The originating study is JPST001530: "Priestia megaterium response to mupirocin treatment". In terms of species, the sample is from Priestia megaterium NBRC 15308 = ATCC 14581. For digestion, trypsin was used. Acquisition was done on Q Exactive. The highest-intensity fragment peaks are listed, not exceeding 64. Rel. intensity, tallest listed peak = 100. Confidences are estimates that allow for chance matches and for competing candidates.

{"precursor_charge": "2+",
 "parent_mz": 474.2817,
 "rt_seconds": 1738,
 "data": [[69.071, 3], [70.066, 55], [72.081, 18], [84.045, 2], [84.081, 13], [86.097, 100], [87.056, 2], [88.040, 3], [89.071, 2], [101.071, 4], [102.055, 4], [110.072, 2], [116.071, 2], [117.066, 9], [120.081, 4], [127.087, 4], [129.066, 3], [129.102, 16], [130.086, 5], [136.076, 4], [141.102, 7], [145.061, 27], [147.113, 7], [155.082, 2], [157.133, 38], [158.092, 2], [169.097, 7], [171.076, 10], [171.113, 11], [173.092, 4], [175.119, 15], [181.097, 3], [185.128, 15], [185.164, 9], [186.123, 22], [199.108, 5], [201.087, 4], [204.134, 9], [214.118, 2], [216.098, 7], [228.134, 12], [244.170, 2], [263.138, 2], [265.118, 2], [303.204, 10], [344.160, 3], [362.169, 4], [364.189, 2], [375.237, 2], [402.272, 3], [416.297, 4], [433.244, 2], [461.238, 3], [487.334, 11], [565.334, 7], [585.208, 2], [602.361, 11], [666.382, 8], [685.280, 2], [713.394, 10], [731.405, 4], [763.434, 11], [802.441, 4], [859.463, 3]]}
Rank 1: IAPTYVVGK
Confidence: high, 99%
Formula: C45H74N10O12
Precursor error: +0.1 ppm
Share of listed intensity explained: 67%
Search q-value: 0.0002
Protein match: Periplasmic binding family protein (BG04_5945, A0A0B6AHP9)
Residues: 134-142
Assigned peaks:
* 86.097 = Imm-L/I
* 70.066 = Imm-P
* 157.133 = a2
* 186.123 = y2-H2O
* 72.081 = Imm-V
* 129.102 = y1-H2O
* 185.128 = b2
* 84.081 = Imm-K-NH3
* 763.434 = y7
* 171.113 = int. PT-CO
* 303.204 = y3
* 204.134 = y2
* 666.382 = y6
* 565.334 = y5
* 169.097 = int. AP
* 147.113 = y1
* 141.102 = int. AP-CO
* 199.108 = int. PT
* 130.086 = y1-NH3
* 136.076 = Imm-Y
* 362.169 = int. PTY
* 402.272 = y4
* 181.097 = int. PT-H2O
* 344.160 = int. PTY-H2O
* 461.238 = int. PTYV
* 364.189 = int. TYV
* 263.138 = int. YV
* 265.118 = int. TY